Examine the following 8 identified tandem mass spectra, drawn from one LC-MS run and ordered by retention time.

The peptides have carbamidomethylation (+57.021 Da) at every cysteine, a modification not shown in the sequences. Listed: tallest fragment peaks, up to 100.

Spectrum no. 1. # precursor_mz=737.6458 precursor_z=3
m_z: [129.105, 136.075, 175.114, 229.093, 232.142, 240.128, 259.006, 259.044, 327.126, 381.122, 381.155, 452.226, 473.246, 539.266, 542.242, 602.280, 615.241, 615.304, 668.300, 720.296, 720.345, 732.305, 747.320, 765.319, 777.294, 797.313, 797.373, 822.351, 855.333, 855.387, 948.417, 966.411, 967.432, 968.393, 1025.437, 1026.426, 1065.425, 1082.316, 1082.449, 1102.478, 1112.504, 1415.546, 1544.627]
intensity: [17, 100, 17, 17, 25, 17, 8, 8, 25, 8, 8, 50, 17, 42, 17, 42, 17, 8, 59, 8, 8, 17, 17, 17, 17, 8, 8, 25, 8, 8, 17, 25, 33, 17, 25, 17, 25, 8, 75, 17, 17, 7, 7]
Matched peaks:
232.142,y2
452.226,y4
539.266,y5
668.300,y6
968.393,y9
1025.437,y10
1082.449,y11
602.280,b5
822.351,b7
966.411,b9
1065.425,y11-NH3
747.320,b6-H2O
948.417,b9-H2O
229.093,internal GGN
136.075,imm(Y)
What it could be:
1) KQESEYGSGYGGGNEESGYGR [near certain, 99%]
Cleavages seen: 10 of 20

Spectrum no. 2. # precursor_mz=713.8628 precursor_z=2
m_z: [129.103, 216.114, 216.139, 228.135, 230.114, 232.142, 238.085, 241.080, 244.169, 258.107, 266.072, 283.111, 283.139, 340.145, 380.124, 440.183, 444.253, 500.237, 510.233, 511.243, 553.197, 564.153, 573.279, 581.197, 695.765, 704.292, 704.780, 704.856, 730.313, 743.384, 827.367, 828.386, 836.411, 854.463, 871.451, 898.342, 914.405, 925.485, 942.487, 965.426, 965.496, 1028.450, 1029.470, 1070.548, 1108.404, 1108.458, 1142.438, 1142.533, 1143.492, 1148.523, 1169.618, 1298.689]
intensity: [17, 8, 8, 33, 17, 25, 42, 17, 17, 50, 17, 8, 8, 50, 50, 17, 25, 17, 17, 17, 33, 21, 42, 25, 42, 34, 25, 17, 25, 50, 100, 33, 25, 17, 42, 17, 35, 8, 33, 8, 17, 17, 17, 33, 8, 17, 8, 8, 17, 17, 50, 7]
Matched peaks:
244.169,y2
444.253,y4
573.279,y5
743.384,y7
871.451,y8
942.487,y9
1070.548,y10
1169.618,y11
258.107,b2
129.103,y1-H2O
241.080,b2-NH3
340.145,b3-NH3
836.411,b8-H2O
230.114,a2
704.856,prec-H2O 2+
What it could be:
1) QEVQAQAVEAEPK [near certain, 99%]
Cleavages seen: 8 of 12

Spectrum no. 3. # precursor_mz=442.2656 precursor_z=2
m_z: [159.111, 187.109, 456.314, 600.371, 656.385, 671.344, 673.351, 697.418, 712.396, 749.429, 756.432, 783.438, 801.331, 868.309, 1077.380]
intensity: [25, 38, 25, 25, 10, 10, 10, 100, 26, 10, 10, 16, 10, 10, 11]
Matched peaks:
456.314,y4
600.371,y6
697.418,y7
187.109,b2
159.111,a2
What it could be:
1) VSPGSPVLK [very likely, 90%]
Cleavages seen: 3 of 8

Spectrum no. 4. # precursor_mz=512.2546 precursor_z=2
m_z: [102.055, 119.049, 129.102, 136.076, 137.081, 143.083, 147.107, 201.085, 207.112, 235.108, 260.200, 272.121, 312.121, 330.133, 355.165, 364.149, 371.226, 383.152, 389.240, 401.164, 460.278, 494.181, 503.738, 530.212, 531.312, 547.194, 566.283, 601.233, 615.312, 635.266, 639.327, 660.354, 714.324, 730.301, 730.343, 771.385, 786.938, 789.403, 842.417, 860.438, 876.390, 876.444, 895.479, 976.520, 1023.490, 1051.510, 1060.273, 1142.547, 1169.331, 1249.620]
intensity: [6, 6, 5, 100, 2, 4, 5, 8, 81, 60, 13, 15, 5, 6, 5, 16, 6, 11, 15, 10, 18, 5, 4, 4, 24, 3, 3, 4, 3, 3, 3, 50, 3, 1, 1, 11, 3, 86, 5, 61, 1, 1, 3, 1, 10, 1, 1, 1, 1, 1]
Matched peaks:
260.200,y2
389.240,y3
460.278,y4
531.312,y5
660.354,y6
789.403,y7
860.438,y8
235.108,b2
364.149,b3
635.266,b6
129.102,y1-H2O
371.226,y3-H2O
771.385,y7-H2O
842.417,y8-H2O
207.112,a2
503.738,prec-NH3 2+
143.083,internal AA
201.085,internal AE
401.164,internal AEEA
102.055,imm(E)
136.076,imm(Y)
137.081,imm(Y) 13C
What it could be:
1) YAEEAAELK [near certain, 99%]
Cleavages seen: 7 of 8

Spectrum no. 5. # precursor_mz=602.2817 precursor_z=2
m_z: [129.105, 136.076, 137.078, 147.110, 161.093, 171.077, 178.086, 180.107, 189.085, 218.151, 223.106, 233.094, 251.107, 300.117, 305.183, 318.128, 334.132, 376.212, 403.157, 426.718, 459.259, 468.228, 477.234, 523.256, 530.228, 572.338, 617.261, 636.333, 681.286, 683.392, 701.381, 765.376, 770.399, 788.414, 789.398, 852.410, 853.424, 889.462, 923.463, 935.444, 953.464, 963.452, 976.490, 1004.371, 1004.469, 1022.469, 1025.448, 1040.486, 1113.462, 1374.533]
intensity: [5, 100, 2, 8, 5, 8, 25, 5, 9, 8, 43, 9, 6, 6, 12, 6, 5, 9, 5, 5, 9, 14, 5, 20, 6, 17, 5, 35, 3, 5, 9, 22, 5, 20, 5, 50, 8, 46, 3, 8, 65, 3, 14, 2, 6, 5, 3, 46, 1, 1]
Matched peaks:
147.110,y1
218.151,y2
305.183,y3
376.212,y4
523.256,y5
636.333,y6
765.376,y7
852.410,y8
426.718,y8 2+
953.464,y9
477.234,y9 2+
1040.486,y10
251.107,b2
459.259,y5-CH4SO
572.338,y6-CH4SO
701.381,y7-CH4SO
788.414,y8-CH4SO
889.462,y9-CH4SO
935.444,y9-H2O
468.228,y9-H2O 2+
976.490,y10-CH4SO
1022.469,y10-H2O
233.094,b2-H2O
223.106,a2
161.093,internal ST-CO
171.077,internal ST-H2O
189.085,internal ST
300.117,internal TSE-H2O
318.128,internal TSE
136.076,imm(Y)
137.078,imm(Y) 13C
What it could be:
1) YSTSELM(ox)ASAK [near certain, 99%]
Cleavages seen: 10 of 10

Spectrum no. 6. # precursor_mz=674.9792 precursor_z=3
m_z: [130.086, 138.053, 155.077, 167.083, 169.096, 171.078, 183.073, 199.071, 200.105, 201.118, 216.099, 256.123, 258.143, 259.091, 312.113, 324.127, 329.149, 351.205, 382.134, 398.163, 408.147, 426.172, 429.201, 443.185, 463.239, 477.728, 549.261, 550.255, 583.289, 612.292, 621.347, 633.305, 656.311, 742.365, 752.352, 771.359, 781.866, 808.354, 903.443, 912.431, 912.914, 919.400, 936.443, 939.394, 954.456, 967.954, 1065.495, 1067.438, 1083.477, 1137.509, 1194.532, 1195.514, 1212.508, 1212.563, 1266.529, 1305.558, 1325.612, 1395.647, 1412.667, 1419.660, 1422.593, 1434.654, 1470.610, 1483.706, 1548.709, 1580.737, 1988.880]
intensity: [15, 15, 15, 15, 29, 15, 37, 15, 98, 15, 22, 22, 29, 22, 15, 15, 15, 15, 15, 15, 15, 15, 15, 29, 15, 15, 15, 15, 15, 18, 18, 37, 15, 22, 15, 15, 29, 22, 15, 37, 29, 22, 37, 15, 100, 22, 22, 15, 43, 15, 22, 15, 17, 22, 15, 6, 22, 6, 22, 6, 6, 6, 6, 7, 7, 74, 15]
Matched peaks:
633.305,y5
429.201,y7 2+
954.456,y8
477.728,y8 2+
1083.477,y9
1325.612,y11
1412.667,y12
1483.706,y13
1580.737,y14
912.431,y16 2+
200.105,b2
329.149,b3
443.185,b4
130.086,y1-NH3
258.143,y2-H2O
752.352,y6-H2O
936.443,y8-H2O
1065.495,y9-H2O
1194.532,y10-H2O
1195.514,y10-NH3
1395.647,y12-NH3
781.866,y14-H2O 2+
169.096,internal PA
259.091,internal EE
What it could be:
1) AQENPASLEEPSHEVEEK [near certain, 99%]
Cleavages seen: 10 of 17

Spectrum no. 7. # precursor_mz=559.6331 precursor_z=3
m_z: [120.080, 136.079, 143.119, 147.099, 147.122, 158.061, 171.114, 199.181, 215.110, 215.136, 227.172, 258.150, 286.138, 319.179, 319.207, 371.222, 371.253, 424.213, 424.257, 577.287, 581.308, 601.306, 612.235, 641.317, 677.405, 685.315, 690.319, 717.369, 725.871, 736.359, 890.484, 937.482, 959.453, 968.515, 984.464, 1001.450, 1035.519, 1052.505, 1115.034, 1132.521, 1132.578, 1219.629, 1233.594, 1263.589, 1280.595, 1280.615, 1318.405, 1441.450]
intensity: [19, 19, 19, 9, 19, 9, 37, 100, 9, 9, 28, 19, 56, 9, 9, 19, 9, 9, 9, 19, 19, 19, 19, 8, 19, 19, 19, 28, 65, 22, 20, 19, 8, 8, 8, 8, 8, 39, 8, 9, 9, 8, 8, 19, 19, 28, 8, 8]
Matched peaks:
937.482,y8
1052.505,y9
1280.615,y11
725.871,y13 2+
227.172,b2
968.515,b9
1263.589,y11-NH3
199.181,a2
120.080,imm(F)
What it could be:
1) IIGIDIDNNKFDTAK [very likely, 90%]
Cleavages seen: 5 of 14

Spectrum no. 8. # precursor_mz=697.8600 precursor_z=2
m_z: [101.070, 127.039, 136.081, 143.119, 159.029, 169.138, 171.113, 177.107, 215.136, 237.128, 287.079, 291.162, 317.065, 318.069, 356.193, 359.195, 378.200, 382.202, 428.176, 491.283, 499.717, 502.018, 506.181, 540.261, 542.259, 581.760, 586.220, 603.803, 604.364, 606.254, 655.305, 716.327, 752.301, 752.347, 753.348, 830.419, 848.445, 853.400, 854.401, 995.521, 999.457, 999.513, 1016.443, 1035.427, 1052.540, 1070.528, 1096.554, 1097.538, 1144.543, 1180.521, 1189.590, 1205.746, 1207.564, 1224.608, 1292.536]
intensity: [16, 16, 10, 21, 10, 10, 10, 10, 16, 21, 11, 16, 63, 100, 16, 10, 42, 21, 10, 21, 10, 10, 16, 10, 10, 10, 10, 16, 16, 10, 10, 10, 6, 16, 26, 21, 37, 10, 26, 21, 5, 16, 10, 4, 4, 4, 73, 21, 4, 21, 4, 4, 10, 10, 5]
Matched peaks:
291.162,y3
378.200,y4
491.283,y5
604.364,y6
848.445,y8
995.521,y9
1096.554,y10
1224.608,y11
171.113,b2
830.419,y8-H2O
540.261,y10-NH3 2+
1207.564,y11-NH3
603.803,y11-H2O 2+
382.202,b4-H2O
999.513,b9-H2O
143.119,a2
101.070,imm(Q)
What it could be:
1) GLQTFEDLISSGK [near certain, 99%]
Cleavages seen: 8 of 12

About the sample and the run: Organism of origin: Cicer arietinum. Phenol extraction with methanolic ammonium acetate precipitation, TFE-based in-solution trypsin digestion, TiO2 phosphopeptide enrichment; LC-MS/MS on TripleTOF 6600. The digesting enzyme was trypsin. Measurements were performed with TripleTOF 6600 as the instrument.